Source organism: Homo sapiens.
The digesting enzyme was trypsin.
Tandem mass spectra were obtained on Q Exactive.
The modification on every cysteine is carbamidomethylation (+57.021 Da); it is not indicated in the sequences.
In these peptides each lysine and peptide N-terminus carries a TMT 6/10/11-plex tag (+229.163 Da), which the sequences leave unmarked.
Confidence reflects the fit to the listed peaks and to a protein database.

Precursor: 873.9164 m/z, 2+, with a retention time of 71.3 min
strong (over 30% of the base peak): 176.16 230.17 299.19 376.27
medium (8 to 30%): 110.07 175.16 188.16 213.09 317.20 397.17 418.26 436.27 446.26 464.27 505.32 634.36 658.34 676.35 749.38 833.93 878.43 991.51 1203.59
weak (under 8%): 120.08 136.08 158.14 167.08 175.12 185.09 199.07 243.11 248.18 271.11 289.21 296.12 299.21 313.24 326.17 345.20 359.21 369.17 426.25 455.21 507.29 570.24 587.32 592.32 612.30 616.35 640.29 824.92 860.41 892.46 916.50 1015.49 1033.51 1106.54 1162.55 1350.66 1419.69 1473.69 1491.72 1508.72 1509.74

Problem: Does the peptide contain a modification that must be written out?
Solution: Yes; phosphorylation on S1.

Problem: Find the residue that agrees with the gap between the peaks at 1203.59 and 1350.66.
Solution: That is a gap of 147.07, so it matches phenylalanine (F) (residue mass 147.07).

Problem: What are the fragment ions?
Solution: 120.08: F immonium | 230.17: cleaved tag | 326.17: internal PDI | 369.17: a1 | 376.27: y1 | 397.17: b1 | 446.26: b2-98 | 455.21: internal PDIE | 505.32: y2 | 570.24: internal PDIED | 616.35: y3-18 | 634.36: y3 | 658.34: b4-98 | 749.38: y4 | 824.92: precursor-98^2 | 860.41: y5-18 | 878.43: y5 | 991.51: y6 | 1015.49: b7-98 | 1106.54: y7 | 1203.59: y8 | 1350.66: y9

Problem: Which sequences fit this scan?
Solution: S[+79.9663]FPDIEDEEK [0.99]